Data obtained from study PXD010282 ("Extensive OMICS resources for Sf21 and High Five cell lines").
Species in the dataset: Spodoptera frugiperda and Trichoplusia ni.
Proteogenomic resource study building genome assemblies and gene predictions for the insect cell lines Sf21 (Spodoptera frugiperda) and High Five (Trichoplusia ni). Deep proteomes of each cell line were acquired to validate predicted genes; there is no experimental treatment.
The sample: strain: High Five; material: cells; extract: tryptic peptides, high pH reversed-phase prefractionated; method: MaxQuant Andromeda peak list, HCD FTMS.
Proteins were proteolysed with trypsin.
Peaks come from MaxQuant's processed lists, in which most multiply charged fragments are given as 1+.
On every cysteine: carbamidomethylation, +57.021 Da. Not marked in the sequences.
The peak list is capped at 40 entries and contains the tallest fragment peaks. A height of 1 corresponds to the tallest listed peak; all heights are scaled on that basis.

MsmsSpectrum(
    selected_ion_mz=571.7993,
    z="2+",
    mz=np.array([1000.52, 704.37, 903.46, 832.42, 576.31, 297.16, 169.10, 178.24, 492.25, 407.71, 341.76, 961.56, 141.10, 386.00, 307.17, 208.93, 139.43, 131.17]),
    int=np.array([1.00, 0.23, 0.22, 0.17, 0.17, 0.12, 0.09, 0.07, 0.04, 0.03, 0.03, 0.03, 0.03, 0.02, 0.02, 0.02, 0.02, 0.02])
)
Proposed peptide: AAPAQQGSLGSR (probable)
Formula: C46H79N17O17
Calculated mass: 1141.5840 Da
Error: +0.1 ppm
Share of listed intensity explained: 90%
Bonds covered: 5 of 11
Precursor neutral mass: 1141.584 Da
Peaks accounted for: y6 (576.31), y7 (704.37), y8 (832.42), y9 (903.46), y10 (1000.52), y8-H2O^2 (407.71), y10-NH3^2 (492.25), AP-CO internal (141.10), AP internal (169.10), PAQ internal (297.16)